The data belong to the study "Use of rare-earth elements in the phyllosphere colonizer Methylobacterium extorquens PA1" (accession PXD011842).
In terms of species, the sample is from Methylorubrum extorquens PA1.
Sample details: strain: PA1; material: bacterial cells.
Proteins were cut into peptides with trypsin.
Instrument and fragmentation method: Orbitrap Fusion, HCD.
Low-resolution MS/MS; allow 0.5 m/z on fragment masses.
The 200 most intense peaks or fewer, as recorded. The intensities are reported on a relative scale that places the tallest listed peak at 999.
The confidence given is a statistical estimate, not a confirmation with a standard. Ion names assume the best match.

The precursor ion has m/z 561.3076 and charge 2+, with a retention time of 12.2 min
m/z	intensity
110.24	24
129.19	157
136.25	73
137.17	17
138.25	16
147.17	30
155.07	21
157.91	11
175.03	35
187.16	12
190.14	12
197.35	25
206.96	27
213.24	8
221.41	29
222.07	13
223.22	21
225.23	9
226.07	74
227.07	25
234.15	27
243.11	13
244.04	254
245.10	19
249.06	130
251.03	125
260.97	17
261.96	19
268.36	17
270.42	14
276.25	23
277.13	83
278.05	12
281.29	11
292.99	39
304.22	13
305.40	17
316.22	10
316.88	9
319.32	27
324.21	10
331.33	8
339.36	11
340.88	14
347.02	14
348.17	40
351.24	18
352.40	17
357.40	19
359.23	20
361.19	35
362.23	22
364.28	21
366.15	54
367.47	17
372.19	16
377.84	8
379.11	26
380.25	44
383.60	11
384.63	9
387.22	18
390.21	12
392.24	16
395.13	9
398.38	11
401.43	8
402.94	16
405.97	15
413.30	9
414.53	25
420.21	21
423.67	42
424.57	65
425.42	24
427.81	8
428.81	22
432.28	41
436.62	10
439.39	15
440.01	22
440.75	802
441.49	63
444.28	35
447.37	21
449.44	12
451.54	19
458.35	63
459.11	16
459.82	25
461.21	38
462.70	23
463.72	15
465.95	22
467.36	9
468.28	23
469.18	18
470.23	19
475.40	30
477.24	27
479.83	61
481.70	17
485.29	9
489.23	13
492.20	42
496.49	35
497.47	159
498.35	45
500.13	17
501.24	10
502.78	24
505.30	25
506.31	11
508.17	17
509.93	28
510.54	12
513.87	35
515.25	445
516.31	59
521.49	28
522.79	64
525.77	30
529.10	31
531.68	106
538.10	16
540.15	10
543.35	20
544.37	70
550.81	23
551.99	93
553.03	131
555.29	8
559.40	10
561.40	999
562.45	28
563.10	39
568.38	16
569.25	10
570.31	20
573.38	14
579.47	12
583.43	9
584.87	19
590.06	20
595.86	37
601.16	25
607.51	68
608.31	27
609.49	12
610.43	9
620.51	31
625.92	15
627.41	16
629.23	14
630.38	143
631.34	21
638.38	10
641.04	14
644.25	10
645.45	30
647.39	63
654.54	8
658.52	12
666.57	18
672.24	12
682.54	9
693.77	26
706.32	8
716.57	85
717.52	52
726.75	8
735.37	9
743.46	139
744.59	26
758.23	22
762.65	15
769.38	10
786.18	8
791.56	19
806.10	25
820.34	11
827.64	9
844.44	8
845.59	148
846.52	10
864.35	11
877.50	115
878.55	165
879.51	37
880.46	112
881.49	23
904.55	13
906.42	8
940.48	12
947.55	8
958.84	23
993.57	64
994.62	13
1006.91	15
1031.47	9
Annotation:
ion	m/z
y(4)	515.25
y(5)	630.38
y(6)	743.46
y(7)	880.46
y(7)++	440.75
y(8)	993.57
y(8)++	497.47
b(5)	607.51
b(4)-NH3	475.40
y(4) isotope	516.31
y(5) isotope	631.34
y(6) isotope	744.59
y(7) isotope	881.49
y(8) isotope	994.62
Match: KIHLDPNER [99%]
Mods: none
Mass error: +1.6 ppm
Protein match: Large ribosomal subunit assembly factor BipA (typA, A0A1S1P7R4)
Protein's organism: Methylorubrum extorquens
Precursor neutral mass: 1120.601 Da